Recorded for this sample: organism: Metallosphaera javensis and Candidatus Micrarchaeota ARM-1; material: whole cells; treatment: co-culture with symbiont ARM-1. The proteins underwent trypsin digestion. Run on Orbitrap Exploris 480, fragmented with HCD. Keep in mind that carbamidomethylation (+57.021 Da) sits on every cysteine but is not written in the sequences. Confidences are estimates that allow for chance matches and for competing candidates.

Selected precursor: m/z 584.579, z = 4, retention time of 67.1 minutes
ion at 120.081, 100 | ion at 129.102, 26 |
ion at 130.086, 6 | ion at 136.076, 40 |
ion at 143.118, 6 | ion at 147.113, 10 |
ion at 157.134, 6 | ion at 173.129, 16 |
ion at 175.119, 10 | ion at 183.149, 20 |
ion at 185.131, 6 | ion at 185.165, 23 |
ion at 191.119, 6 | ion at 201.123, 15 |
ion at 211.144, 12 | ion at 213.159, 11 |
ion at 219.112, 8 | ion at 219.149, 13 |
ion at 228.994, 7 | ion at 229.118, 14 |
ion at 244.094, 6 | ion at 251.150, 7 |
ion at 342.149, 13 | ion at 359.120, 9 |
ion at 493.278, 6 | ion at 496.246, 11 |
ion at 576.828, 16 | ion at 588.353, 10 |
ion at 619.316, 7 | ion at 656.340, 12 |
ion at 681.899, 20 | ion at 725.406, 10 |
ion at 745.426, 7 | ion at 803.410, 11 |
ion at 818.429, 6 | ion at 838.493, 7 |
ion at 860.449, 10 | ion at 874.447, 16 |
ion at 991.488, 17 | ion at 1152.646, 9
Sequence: unidentified